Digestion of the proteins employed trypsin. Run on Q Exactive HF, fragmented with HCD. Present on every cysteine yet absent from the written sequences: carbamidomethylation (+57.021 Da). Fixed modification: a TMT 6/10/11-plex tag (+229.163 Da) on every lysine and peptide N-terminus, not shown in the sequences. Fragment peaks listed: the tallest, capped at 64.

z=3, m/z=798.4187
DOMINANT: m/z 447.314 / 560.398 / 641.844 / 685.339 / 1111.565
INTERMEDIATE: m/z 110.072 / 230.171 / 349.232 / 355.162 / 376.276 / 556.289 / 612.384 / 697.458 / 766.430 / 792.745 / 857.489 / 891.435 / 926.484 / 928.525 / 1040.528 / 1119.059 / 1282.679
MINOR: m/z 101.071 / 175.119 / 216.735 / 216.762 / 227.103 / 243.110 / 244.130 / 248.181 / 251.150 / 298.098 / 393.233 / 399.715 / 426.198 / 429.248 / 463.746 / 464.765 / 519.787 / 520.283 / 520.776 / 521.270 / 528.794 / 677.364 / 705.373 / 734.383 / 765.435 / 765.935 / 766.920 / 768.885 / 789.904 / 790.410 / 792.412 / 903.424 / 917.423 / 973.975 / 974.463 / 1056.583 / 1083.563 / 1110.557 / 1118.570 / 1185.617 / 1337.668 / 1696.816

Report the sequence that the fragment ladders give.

The precursor appears at m/z 798.4187 with charge 3+; its neutral mass is 2392.234 Da.

y series, reading in from the C-terminus, initial value water plus a proton (19.018):
y1 376.276: +357.258 = K(+229.16)
y2 447.314: +71.038 = A
y3 560.398: +113.084 = L/I
y4 697.458: +137.060 = H
y5 857.489: +160.031 = C(+57.02)
y6 928.525: +71.036 = A
y7 1056.583: +128.058 = Q
y8 1185.617: +129.034 = E
y9 1282.679: +97.062 = P
Subtract the last y ion from the whole peptide (MH+): 1110.56 = an open gap

b series, N-terminal residue first, counted from a proton (1.007):
b1 393.233: +392.226 = Y with the terminal +229.16
b3 685.339: +292.106 = a gap, perhaps E + Y
b5 926.484: +241.145 = a gap, perhaps L/I + Q
b6 1040.528: +114.044 = N
b7 1111.565: +71.037 = A
b9 1337.668: +226.103 = a gap, perhaps E + P

So far the sequence reads Y[292.106 Da][241.145 Da]NAPEQACHLAK, with masses in place of the unread parts. L = Leu or Ile.

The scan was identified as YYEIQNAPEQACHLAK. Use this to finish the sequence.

YE accounts for the 292.106 gap (calc. 292.106).
IQ accounts for the 241.145 gap (calc. 241.143).
Its calculated mass is 2392.225 Da, and the precursor gives 2392.234.

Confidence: 99%
What each peak is: 376.276 is y1, 447.314 is y2, 560.398 is y3, 697.458 is y4, 349.232 is y4++, 857.489 is y5, 429.248 is y5++, 928.525 is y6, 464.765 is y6++, 1056.583 is y7, 528.794 is y7++, 1185.617 is y8, 1282.679 is y9, 641.844 is y9++, 677.364 is y10++, 734.383 is y11++, 393.233 is b1, 685.339 is b3, 926.484 is b5, 1040.528 is b6, 1111.565 is b7, 1337.668 is b9, 917.423 is b13++, 973.975 is b14++, 520.283 is y7-NH3++, 789.904 is y12-NH3++, 1083.563 is a7, 792.412 is p-H2O+++, 792.745 is p-NH3+++, 227.103 is internal PE, 243.110 is internal QN, 251.150 is internal HL, 298.098 is internal CH, 355.162 is internal PEQ, 426.198 is internal APEQ, 101.071 is imm(Q), 110.072 is imm(H), 230.171 is cleaved tag, 790.410 is y12-NH3++ isotope